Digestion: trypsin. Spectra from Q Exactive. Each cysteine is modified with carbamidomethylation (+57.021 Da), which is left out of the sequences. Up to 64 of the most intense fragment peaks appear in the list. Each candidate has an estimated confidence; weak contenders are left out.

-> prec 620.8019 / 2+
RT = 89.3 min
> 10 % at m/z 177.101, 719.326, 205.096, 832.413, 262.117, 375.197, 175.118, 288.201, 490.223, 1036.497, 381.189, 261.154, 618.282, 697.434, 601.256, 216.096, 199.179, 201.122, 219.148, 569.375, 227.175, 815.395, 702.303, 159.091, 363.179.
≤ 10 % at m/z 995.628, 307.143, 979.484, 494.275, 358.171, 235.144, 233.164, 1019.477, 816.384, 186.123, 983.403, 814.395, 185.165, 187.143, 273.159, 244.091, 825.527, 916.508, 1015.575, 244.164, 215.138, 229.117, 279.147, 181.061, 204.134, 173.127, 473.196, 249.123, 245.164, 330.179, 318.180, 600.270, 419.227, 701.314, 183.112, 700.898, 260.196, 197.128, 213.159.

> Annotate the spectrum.
y2 +GK: 204.13
y3 +G: 261.15
y4 +N: 375.20
y5 +D: 490.22
y6 +Q: 618.28
y7 +T: 719.33
y8 +L: 832.41
y9 +F: 979.48
y10 +G: 1036.50
b2 +GF: 205.10
b3 +G: 262.12
y2-H2O: 186.12
y4-NH3: 358.17
y5-NH3: 473.20
y6-H2O: 600.27
y6-NH3: 601.26
y7-H2O: 701.31
y7-NH3: 702.30
y8-H2O: 814.40
y10-NH3: 1019.48
a2: 177.10
int. LT-CO: 187.14
int. LT-H2O: 197.13
int. LT: 215.14
int. QD-CO: 216.10
int. QD: 244.09
int. GFL: 318.18
int. GFLT: 419.23

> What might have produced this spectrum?
GFGFLTQDNGGK (secure)

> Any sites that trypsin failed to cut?
No site was missed.